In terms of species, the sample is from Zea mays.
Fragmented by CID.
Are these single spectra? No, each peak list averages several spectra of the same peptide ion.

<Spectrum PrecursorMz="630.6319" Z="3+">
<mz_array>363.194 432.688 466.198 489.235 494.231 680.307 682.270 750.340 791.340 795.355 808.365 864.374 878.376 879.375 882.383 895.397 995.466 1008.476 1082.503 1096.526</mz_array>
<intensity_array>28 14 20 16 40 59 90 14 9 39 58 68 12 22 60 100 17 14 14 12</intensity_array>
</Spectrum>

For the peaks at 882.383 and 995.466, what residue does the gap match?
Gap: 113.083 | Match: leucine or isoleucine (L/I) | Residue mass: 113.084

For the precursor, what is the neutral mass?
1888.874 Da; that is (m/z − 1.00728) times 3.

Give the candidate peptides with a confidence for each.
HDGGVTDLSISQWMSTR
Chance of being right: 99%
Lower-ranked matches: nothing close

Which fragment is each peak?
363.194 [y3], 494.231 [y4], 680.307 [y5], 808.365 [y6], 895.397 [y7], 1008.476 [y8], 466.198 [b5], 682.270 [b7], 795.355 [b8], 882.383 [b9], 995.466 [b10], 1082.503 [b11], 791.340 [y6-NH3], 878.376 [y7-NH3], 864.374 [b9-H2O], 432.688 [b9-H2O++], 489.235 [b10-H2O++]